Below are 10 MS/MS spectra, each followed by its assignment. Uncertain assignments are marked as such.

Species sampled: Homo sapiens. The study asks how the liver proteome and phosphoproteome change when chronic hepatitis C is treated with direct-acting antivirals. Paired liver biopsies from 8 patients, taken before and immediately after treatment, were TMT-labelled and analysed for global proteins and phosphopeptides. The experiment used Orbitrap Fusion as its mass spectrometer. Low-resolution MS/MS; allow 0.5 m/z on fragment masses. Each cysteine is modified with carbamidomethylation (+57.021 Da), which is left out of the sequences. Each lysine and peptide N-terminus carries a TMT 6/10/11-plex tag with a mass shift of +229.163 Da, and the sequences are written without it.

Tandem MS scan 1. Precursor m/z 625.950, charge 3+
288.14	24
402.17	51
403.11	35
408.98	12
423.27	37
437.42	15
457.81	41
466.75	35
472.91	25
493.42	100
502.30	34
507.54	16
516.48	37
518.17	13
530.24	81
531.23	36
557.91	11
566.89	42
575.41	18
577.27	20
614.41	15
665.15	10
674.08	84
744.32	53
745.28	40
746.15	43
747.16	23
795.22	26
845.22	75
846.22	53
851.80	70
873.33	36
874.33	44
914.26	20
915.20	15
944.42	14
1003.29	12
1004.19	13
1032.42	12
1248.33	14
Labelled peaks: 288.14 -> y2 +LR, 402.17 -> y3 +N, 530.24 -> y4 +Q, 744.32 -> y6 +DV, 873.33 -> y7 +E, 437.42 -> y7++, 944.42 -> y8 +A, 472.91 -> y8++, 516.48 -> y9++ +S, 746.15 -> b4, 845.22 -> b5 +V, 1003.29 -> b7 +SA, 502.30 -> b7++, 566.89 -> b8++ +E, 674.08 -> b10++ +DV, 795.22 -> b12++ +QN, 851.80 -> b13++ +L, 614.41 -> y11-H2O++, 914.26 -> b6-H2O, 493.42 -> b7-H2O++, 518.17 -> b8-H3PO4++, 575.41 -> b9-H3PO4++, 665.15 -> b10-H2O++ or b10-NH3++, 531.23 -> y4 13C, 747.16 -> b4 13C, 846.22 -> b5 13C
Ranking:
1. S[Phospho]M[Oxidation]SDVSAEDVQNLR	uncertain, 50%
2. SM[Oxidation]S[Phospho]DVSAEDVQNLR	uncertain, 45%
These differ only in where the modification sits.

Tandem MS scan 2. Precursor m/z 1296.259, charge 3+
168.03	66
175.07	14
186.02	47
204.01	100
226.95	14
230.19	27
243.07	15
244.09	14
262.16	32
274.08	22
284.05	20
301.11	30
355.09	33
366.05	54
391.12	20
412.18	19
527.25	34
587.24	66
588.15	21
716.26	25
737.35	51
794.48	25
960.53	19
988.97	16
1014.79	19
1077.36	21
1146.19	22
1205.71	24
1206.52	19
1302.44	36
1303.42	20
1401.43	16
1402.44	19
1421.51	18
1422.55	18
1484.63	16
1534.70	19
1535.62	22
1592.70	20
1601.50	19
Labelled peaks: 175.07 -> y1 +R, 262.16 -> y2 +S, 391.12 -> y3 +E, 587.24 -> y5 +PV, 716.26 -> y6 +E, 960.53 -> y8 +DE, 301.11 -> b1 +A, 527.25 -> b3 +PE, 737.35 -> b5 +PL, 794.48 -> b6 +G, 1205.71 -> b10, 1421.51 -> b12 +SE, 1534.70 -> b13 +L, 1302.44 -> y12-H3PO4, 1401.43 -> y13-H3PO4, 1601.50 -> b29-H3PO4++ or y15-H3PO4, 588.15 -> y5 13C, 1206.52 -> b10 13C, 1303.42 -> y12-H3PO4 13C, 1422.55 -> b12 13C, 1535.62 -> b13 13C
Ranking:
1. APEPLGPADQSELGPEQLEAEVGESS[Phospho]DEEPVESR	favoured, 65%
2. APEPLGPADQSELGPEQLEAEVGES[Phospho]SDEEPVESR	outside chance, 35%
These differ only in where the modification sits.

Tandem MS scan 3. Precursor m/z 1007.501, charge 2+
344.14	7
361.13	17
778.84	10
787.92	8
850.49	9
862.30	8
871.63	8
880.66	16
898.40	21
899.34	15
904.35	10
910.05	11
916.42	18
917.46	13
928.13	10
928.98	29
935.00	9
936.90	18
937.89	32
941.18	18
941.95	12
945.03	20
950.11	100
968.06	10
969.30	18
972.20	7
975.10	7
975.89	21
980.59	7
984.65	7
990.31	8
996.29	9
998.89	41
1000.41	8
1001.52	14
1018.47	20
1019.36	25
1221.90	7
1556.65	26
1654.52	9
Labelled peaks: none
Ranking: unknown

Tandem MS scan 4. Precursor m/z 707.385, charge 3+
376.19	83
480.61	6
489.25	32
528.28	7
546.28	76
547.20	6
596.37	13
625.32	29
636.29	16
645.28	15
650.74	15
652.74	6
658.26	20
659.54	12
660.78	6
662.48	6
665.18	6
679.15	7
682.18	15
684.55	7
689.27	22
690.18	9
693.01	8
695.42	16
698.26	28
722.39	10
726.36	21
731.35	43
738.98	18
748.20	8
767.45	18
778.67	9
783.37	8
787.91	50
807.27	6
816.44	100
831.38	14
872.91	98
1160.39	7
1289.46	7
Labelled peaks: 376.19 -> y1 +K, 489.25 -> y2 +L, 546.28 -> y3 +G, 659.54 -> y4 +L, 831.38 -> y6 +GD, 480.61 -> y7++ +E, 698.26 -> y11++, 748.20 -> y12++ +T, 625.32 -> b4, 726.36 -> b5 +T, 783.37 -> b6 +G, 1160.39 -> b9 +PS[Phospho]L, 1289.46 -> b10 +E, 645.28 -> b10++, 731.35 -> b12++ +GD, 787.91 -> b13++ +L, 816.44 -> b14++ +G, 872.91 -> b15++ +L, 596.37 -> b10-H3PO4++, 636.29 -> b10-H2O++, 682.18 -> b12-H3PO4++, 722.39 -> b12-H2O++, 738.98 -> b13-H3PO4++, 767.45 -> b14-H3PO4++, 807.27 -> b14-H2O++, 689.27 -> y11-NH3++ or y11-H2O++, 547.20 -> y3 13C
Ranking:
1. GPQITGPS[Phospho]LEGDLGLK	secure, 98%
Molecular formula: C85[13C]8H157N20[15N]2O31P; Theoretical neutral mass: 2119.1332 Da; Matched intensity: 86%

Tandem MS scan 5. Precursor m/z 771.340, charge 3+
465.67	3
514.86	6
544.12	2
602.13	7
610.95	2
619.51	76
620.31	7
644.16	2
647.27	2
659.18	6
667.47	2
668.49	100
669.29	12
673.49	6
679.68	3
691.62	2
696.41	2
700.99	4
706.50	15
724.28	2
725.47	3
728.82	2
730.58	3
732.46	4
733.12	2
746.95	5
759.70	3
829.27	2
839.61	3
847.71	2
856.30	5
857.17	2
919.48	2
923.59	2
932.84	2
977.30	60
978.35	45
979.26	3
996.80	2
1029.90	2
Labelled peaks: 544.12 -> y4, 668.49 -> y11++, 602.13 -> b4, 977.30 -> b7 +YPD, 759.70 -> b12++, 465.67 -> y8-H3PO4++, 619.51 -> y10++ or y11-H3PO4++, 978.35 -> b7 13C
Ranking:
1. GAEDYPDPPIPHSYS[Phospho]SDR	uncertain, 60%
2. GAEDYPDPPIPHSYSS[Phospho]DR	outside chance, 20%
3. GAEDYPDPPIPHS[Phospho]YSSDR	outside chance, 15%
These differ only in where the modification sits.

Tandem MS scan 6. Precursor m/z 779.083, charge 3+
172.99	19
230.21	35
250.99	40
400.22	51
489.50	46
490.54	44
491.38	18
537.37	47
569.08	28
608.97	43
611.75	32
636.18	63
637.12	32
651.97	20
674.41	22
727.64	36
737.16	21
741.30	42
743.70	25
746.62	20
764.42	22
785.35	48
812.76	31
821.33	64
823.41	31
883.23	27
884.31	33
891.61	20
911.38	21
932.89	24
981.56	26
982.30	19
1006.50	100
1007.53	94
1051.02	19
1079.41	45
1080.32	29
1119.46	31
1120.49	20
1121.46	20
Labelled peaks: 489.50 -> y2 +LK, 636.18 -> y3 +F, 764.42 -> y4 +Q, 821.33 -> y5 +G, 1006.50 -> y7 +GQ, 1119.46 -> y8 +L, 883.23 -> b6, 1079.41 -> b8 +PV, 608.97 -> b9++ +H, 400.22 -> b2-H3PO4, 785.35 -> b6-H3PO4, 981.56 -> b8-H3PO4, 737.16 -> b4-H2O or b13-H3PO4++, 746.62 -> precursor-H3PO4+++, 637.12 -> y3 13C, 1080.32 -> b8 13C, 1120.49 -> y8 13C
Ranking:
1. TS[Phospho]WAGAPVHLGQGQFLK	favoured, 65%
2. T[Phospho]SWAGAPVHLGQGQFLK	outside chance, 35%
These differ only in where the modification sits.

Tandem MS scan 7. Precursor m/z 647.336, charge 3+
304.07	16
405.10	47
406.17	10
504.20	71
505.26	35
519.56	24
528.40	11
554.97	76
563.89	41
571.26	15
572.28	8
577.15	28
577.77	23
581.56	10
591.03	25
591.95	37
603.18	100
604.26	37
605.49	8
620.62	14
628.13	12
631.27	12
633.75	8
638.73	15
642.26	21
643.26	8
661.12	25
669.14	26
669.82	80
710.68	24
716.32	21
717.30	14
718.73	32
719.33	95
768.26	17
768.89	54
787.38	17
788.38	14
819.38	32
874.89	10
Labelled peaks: 304.07 -> y2 +ER, 405.10 -> y3 +T, 504.20 -> y4 +V, 603.18 -> y5 +V, 716.32 -> y6 +L, 787.38 -> y7 +A, 571.26 -> b3 +EVL, 642.26 -> b4 +A, 577.15 -> b8++, 669.14 -> b10++ +AL, 718.73 -> b11++ +V, 768.89 -> b12++ +V, 819.38 -> b13++ +T, 528.40 -> b8-H3PO4++, 563.89 -> b9-H3PO4++, 406.17 -> y3 13C, 604.26 -> y5 13C, 643.26 -> b4 13C
Ranking:
1. EVLAS[Phospho]SQEALVVTER	uncertain, 50%
2. EVLASS[Phospho]QEALVVTER	uncertain, 50%
These differ only in where the modification sits.

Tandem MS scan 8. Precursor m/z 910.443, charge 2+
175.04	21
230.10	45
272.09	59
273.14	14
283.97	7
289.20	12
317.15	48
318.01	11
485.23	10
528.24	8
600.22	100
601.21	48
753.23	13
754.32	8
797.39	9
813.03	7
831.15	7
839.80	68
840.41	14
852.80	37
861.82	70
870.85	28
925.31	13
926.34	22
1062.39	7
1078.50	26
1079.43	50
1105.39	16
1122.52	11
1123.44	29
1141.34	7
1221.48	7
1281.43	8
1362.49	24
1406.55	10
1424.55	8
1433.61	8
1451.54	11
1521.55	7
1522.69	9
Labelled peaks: 175.04 -> y1 +R, 272.09 -> y2 +P, 1123.44 -> y10, 1406.55 -> y13 +ADP, 317.15 -> b1 +S, 485.23 -> b3 +PA, 600.22 -> b4 +D, 925.31 -> b7 +PID, 797.39 -> y8-H3PO4, 1105.39 -> y10-H2O, 1122.52 -> y11-H3PO4, 1078.50 -> b9-NH3, 289.20 -> a1, 861.82 -> precursor-H3PO4++, 601.21 -> b4 13C
Ranking:
1. SPADPIDLGGQTS[Phospho]PR	probable, 95%
Molecular formula: C71[13C]4H124N20[15N]O29P; Theoretical neutral mass: 1818.8716 Da; Matched intensity: 53%

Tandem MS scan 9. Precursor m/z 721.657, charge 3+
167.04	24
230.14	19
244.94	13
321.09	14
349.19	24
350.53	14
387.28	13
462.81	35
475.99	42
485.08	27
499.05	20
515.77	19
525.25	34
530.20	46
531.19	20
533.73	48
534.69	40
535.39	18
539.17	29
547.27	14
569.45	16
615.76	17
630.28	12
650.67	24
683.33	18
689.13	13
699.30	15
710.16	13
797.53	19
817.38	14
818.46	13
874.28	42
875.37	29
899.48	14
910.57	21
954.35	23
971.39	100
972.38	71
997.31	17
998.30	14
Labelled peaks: none
Ranking: not identified

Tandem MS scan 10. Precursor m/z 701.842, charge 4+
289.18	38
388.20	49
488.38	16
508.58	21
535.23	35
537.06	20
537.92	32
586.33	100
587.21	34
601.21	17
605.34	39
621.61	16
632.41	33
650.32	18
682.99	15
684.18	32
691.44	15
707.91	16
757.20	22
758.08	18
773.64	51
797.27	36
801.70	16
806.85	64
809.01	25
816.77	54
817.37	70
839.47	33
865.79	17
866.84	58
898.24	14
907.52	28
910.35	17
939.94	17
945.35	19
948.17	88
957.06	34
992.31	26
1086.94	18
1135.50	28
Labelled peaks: 289.18 -> y3 +GGR, 388.20 -> y4 +V, 535.23 -> y5 +F, 650.32 -> y6 +D, 992.31 -> y9 +VEN, 621.61 -> y11++ +HL, 817.37 -> y14++ +YNL, 866.84 -> y15++ +V, 948.17 -> y16++ +Y, 632.41 -> y16+++, 707.91 -> y18+++ +PE, 684.18 -> b4, 910.35 -> b6 +PE, 1135.50 -> b17++, 586.33 -> b4-H3PO4, 801.70 -> b12-H3PO4++, 1086.94 -> b17-H3PO4++, 587.21 -> b4-H3PO4 13C
Ranking:
1. TSS[Phospho]VPEYVYNLHLVENDFVGGR	uncertain, 45%
2. TS[Phospho]SVPEYVYNLHLVENDFVGGR	uncertain, 40%
3. T[Phospho]SSVPEYVYNLHLVENDFVGGR	outside chance, 10%
These differ only in where the modification sits.